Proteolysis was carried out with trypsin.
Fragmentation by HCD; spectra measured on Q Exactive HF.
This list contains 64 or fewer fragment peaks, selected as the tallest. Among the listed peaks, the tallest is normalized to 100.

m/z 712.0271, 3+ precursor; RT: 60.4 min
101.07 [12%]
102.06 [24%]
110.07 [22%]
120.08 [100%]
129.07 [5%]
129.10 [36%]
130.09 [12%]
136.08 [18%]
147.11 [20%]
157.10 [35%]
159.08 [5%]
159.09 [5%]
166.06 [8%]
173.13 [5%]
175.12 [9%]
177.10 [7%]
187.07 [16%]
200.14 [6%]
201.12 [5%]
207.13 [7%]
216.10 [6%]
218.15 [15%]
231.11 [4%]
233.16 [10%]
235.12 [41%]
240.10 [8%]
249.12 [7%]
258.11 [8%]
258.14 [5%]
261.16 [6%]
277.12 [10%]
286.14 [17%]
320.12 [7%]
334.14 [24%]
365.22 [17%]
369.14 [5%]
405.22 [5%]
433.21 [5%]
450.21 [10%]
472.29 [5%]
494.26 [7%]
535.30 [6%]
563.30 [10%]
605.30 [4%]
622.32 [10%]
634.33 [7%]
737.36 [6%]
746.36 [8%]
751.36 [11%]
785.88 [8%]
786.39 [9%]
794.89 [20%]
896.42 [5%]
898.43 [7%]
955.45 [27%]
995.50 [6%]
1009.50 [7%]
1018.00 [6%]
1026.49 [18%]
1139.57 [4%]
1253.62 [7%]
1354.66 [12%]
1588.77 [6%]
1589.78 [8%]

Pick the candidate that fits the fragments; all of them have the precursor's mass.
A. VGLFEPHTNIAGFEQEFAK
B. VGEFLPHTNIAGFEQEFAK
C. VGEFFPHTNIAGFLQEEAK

B
In terms of matched b and y ions, the counts are 18 for A, 20 for B and 6 for C.

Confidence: confident
Fragment assignments: {"y1": 147.11, "y2": 218.15, "y3": 365.22, "y4": 494.26, "y5": 622.32, "y6": 751.36, "y7": 898.43, "y8": 955.45, "y9": 1026.49, "y10": 1139.57, "y11": 1253.62, "y12": 1354.66, "y13^2": 746.36, "y14": 1588.77, "y14^2": 794.89, "y18^2": 1018.00, "b2": 157.10, "b3": 286.14, "b4": 433.21, "b9": 995.50, "y1-NH3": 130.09, "y2-H2O": 200.14, "y2-NH3": 201.12, "y5-NH3": 605.30, "y13-H2O^2": 737.36, "y14-H2O^2": 785.88, "a2": 129.10, "a3": 258.14, "internal AG": 129.07, "internal GE-CO": 159.08, "internal GE": 187.07, "internal PH-CO": 207.13, "internal TN": 216.10, "internal FL-CO": 233.16, "internal PH": 235.12, "internal EQ-H2O": 240.10, "internal EF-CO": 249.12, "internal EQ": 258.11, "internal FL": 261.16, "internal EF": 277.12, "internal GEF": 334.14, "internal PHTN": 450.21, "internal PHTNI": 563.30, "internal PHTNIA": 634.33, "Imm-Q": 101.07, "Imm-E": 102.06, "Imm-H": 110.07, "Imm-F": 120.08, "y14-H2O^2 13C": 786.39, "y14 13C": 1589.78}